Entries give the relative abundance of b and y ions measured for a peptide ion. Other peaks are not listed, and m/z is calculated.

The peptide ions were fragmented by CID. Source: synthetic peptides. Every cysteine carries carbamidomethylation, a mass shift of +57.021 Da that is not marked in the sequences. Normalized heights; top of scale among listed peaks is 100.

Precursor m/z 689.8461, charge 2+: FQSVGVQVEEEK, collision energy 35
276.134	35	b2
276.155	35	y2
363.166	8	b3
381.187	1	y6^2+
405.198	5	y3
430.722	1	y7^2+
459.232	1	y8^2+
462.235	4	b4
508.767	1	y9^2+
519.256	2	b5
534.241	13	y4
552.283	3	y10^2+
616.312	5	y11^2+
618.325	5	b6
633.309	10	y5
746.383	2	b7
761.368	25	y6
845.452	4	b8
860.436	11	y7
917.457	75	y8
974.494	4	b9
1016.526	24	y9
1103.537	100	b10
1103.558	100	y10
1231.616	1	y11
1232.579	2	b11

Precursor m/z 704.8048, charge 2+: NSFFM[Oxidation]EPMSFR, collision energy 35
202.082	1	b2
319.160	1	y5^2+
322.187	12	y2
349.151	35	b3
409.219	16	y3
457.199	4	y7^2+
496.219	9	b4
530.733	16	y8^2+
540.260	5	y4
604.267	83	y9^2+
637.313	95	y5
643.254	16	b5
647.783	18	y10^2+
766.355	57	y6
772.297	25	b6
869.350	2	b7
913.391	71	y7
1000.390	10	b8
1060.459	100	y8
1087.422	8	b9
1207.527	21	y9
1234.491	7	b10
1294.559	1	y10

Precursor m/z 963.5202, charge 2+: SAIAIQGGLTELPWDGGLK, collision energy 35
272.160	1	b3
317.218	1	y3
343.198	7	b4
374.240	4	y4
456.282	7	b5
489.267	3	y5
507.766	1	y9^2+
558.290	1	y10^2+
584.340	4	b6
641.362	3	b7
643.343	1	y12^2+
675.346	2	y6
698.383	3	b8
735.883	2	y14^2+
772.399	100	y7
792.425	3	y15^2+
811.467	11	b9
827.944	3	y16^2+
884.486	4	y17^2+
885.483	37	y8
912.515	10	b10
1014.525	17	y9
1041.557	18	b11
1115.573	30	y10
1154.642	43	b12
1228.657	5	y11
1251.694	1	b13
1285.679	9	y12
1342.700	27	y13
1437.774	2	b14
1470.759	14	y14
1552.801	2	b15
1583.843	5	y15
1609.822	1	b16
1654.880	1	y16
1666.844	1	b17
1779.928	2	b18
1839.001	1	y18